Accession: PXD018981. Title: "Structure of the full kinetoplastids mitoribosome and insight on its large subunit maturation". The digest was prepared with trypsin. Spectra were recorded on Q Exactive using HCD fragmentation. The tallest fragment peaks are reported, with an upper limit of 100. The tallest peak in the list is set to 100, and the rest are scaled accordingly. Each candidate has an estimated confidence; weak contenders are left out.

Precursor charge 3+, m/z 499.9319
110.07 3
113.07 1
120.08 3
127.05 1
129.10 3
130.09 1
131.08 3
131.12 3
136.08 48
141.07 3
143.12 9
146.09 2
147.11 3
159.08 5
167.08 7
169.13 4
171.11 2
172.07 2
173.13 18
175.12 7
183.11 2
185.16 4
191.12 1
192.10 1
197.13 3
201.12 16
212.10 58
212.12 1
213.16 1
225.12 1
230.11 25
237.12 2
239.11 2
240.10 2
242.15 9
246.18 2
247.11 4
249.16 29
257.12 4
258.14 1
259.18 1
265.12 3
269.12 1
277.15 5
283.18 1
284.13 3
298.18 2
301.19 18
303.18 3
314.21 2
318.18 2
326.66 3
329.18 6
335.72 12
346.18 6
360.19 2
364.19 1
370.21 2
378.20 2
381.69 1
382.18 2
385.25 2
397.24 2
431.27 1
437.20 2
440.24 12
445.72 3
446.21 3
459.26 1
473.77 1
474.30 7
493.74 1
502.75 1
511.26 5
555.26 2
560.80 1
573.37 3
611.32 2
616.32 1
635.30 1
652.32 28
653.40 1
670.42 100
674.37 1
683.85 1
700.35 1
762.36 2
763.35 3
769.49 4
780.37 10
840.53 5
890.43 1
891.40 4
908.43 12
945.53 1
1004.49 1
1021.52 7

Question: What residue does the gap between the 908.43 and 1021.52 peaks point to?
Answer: The match is leucine or isoleucine (L/I): gap 113.09, residue mass 113.08.

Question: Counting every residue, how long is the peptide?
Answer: Its length is 12 residues.

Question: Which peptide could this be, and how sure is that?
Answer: IYTVIQQPDHQR
Certainty: high, 99%

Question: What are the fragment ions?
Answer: [(110.07, "imm. H"), (136.08, "imm. Y"), (175.12, "y1"), (249.16, "a2"), (277.15, "b2"), (303.18, "y2"), (314.21, "int(TVI)"), (326.66, "y5++"), (346.18, "int(YTV-H2O)"), (360.19, "b3-H2O"), (364.19, "int(YTV)"), (370.21, "int(IQQ)"), (378.20, "b3"), (381.69, "y6-H2O++"), (382.18, "y6-NH3++"), (440.24, "y3"), (445.72, "y7-H2O++"), (446.21, "y7-NH3++"), (459.26, "b4-H2O"), (502.75, "y8-NH3++"), (511.26, "y8++"), (555.26, "y4"), (560.80, "y9++"), (611.32, "y10++"), (635.30, "y5-NH3"), (652.32, "y5"), (683.85, "y11-H2O++"), (762.36, "y6-H2O"), (763.35, "y6-NH3"), (780.37, "y6"), (890.43, "y7-H2O"), (891.40, "y7-NH3"), (908.43, "y7"), (1004.49, "y8-NH3"), (1021.52, "y8")]

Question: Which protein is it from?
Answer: Uncharacterized protein (LtaPh_1513400, A0A640KIL4, Leishmania tarentolae), residues 31 to 42 (other genes whose proteins hold it: 4).

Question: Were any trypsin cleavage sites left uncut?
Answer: None were missed.

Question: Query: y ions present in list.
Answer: y1, y2, y3, y4, y5, y6, y7, y8, y9 and y10.